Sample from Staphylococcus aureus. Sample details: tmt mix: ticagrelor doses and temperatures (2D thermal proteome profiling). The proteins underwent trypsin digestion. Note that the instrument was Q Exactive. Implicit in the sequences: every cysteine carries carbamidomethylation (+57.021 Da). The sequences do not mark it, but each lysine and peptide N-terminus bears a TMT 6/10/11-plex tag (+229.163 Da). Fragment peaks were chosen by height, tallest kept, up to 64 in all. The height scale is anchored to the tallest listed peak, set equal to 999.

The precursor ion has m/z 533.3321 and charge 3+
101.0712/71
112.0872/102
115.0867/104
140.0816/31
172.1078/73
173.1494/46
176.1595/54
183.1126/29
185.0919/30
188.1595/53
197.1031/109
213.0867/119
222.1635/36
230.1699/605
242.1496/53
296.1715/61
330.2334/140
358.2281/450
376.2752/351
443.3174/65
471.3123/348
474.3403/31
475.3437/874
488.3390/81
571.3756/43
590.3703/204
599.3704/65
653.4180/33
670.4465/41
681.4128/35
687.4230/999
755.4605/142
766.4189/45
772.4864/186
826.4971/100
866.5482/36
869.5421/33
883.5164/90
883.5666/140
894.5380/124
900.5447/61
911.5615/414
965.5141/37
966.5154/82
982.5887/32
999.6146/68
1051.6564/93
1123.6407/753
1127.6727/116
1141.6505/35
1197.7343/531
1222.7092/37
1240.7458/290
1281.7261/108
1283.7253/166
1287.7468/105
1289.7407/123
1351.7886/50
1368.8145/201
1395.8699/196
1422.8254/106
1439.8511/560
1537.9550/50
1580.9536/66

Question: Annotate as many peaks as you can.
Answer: 101.0712 -> imm(Q); 112.0872 -> imm(R-NH3); 185.0919 -> PD-CO internal; 213.0867 -> PD internal; 230.1699 -> tag ion; 242.1496 -> IQ internal; 330.2334 -> a1; 358.2281 -> b1; 376.2752 -> y1; 443.3174 -> a2; 471.3123 -> b2; 475.3437 -> y2; 571.3756 -> a3; 590.3703 -> y3; 599.3704 -> b3; 681.4128 -> b4-NH3; 687.4230 -> y4; 755.4605 -> b5; 826.4971 -> y5-NH3; 883.5164 -> y6-NH3; 883.5666 -> a6; 894.5380 -> b6-NH3; 900.5447 -> y6; 911.5615 -> b6; 982.5887 -> y7-NH3; 999.6146 -> y7; 1123.6407 -> b8; 1127.6727 -> y8; 1222.7092 -> b9; 1240.7458 -> y9

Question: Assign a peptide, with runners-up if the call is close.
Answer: QIQVGRPDVK, probability 99%

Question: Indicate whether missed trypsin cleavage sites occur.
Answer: No missed cleavages.

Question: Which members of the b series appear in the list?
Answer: b1, b2, b3, b5, b6, b8 and b9.

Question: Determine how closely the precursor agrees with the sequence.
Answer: The expected m/z is 533.3312, making the error +1.7 ppm.